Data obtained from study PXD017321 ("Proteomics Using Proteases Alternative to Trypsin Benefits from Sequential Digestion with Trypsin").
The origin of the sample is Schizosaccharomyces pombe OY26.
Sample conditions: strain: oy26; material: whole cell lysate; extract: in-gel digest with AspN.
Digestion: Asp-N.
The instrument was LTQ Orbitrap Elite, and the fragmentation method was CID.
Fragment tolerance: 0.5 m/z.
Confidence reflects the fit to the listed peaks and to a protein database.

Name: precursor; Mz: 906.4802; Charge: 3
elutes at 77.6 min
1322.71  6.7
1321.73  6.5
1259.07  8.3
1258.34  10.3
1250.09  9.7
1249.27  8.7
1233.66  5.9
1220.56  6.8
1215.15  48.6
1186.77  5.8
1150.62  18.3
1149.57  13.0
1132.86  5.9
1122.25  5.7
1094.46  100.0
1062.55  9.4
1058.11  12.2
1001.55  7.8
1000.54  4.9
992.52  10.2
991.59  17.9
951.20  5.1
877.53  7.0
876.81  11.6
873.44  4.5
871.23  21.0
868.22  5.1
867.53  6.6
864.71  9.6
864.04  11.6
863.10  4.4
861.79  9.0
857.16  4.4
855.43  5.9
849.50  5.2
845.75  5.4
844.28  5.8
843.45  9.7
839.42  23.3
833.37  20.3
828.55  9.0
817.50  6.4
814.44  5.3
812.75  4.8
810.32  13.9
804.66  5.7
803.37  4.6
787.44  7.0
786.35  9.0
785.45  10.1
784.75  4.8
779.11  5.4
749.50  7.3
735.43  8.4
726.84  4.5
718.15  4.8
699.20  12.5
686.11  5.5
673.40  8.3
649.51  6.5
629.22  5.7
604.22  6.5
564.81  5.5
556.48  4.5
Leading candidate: DAAMQRLGGKVVAVTASASSVNKGESLA
Estimated probability: 99%
Modifications: none
Formula: C113H197N35O40S
Mass error: +0.4 ppm
Matched intensity: 32%
Cleavages seen: 11 of 27
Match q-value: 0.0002
Precursor neutral mass: 2716.419 Da
Order not fixed by the main ion series: D1-R6, L7-G8, G9-V14, V21-E25
Matched peaks: [(673.40, "b6"), (699.20, "b14^2"), (749.50, "b15^2"), (810.32, "b25^3"), (817.50, "y8"), (828.55, "b17^2"), (839.42, "b26^3"), (843.45, "b8"), (844.28, "b8 M+1"), (864.04, "b18^2"), (876.81, "b27^3"), (951.20, "b20^2"), (991.59, "y10"), (992.52, "y10 M+1"), (1062.55, "y11"), (1149.57, "y12"), (1220.56, "y13"), (1249.27, "b26-H2O^2"), (1258.34, "b26^2"), (1321.73, "y14"), (1322.71, "y14 M+1")]